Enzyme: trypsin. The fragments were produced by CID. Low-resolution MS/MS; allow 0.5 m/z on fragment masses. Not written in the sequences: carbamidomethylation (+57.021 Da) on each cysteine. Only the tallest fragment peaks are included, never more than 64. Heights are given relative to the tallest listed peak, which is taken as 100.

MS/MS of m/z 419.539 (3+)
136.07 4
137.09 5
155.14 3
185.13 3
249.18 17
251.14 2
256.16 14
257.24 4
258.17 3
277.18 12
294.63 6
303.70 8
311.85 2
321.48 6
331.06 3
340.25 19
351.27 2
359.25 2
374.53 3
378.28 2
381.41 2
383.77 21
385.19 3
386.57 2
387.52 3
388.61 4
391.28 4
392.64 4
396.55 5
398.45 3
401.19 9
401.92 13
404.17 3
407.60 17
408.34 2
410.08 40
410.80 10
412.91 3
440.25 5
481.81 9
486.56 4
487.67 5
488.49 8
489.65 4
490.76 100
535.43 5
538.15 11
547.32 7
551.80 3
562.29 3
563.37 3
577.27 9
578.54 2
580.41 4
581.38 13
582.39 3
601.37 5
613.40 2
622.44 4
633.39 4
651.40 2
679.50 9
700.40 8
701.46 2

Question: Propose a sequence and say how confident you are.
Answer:
#1 YLTGTDEHGQK(+8) - very high

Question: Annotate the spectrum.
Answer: {"y9++": 490.76, "y3": 340.25, "a2": 249.18, "b2": 277.18, "y9-H2O++": 481.81, "y5++": 303.70, "y1": 155.14, "b6": 651.40, "b3": 378.28}

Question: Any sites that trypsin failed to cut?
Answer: The peptide contains none.